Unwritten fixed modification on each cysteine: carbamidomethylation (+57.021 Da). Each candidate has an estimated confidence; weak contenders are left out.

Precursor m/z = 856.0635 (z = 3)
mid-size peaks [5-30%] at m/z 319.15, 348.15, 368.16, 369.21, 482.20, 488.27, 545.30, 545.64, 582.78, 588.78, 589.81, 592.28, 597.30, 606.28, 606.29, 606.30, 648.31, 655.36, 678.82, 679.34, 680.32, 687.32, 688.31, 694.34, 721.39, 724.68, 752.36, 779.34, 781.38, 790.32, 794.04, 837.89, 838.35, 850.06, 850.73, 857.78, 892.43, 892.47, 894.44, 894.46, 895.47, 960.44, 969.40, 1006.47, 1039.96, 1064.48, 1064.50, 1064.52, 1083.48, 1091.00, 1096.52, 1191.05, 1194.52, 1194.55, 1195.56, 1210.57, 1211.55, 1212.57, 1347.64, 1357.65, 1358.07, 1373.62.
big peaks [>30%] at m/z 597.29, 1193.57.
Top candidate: SVSLTCMINGFYPSDISVEW[+3.9949]EK (0.85); or another sequence or form (0.15)
PTMs: oxidation to kynurenine on W20; Mass error: -3.1 ppm; Backbone bonds with an ion: 12 of 21; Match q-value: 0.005; Measured neutral mass: 2565.169 Da
Fragment assignments: 369.21 = b4-H2O | 482.20 = internal NGFY | 488.27 = b5 | 588.78 = y10-NH3^2+ | 597.29 = y10^2+ | 648.31 = b6 | 678.82 = y11^2+ | 694.34 = y5 | 752.36 = y12^2+ | 779.34 = b7 | 781.38 = y6 | 837.89 = y14^2+ | 850.06 = precursor-H2O^3+ | 892.43 = b8 | 894.44 = y15^2+ | 894.46 = y7 | 1006.47 = b9 | 1039.96 = y17^2+ | 1096.52 = y9 | 1193.57 = y10 | 1210.57 = b11 | 1373.62 = b12

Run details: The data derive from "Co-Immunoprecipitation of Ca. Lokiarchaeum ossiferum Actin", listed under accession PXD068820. The sample was taken from Candidatus Lokiarchaeum ossiferum. Conditions of this sample: material: formaldehyde-crosslinked cell lysate; treatment: anti-Lokiactin antibody pull-down; extract: immunoprecipitation, on-bead digest. Digestion protease: trypsin. The data come from timsTOF HT.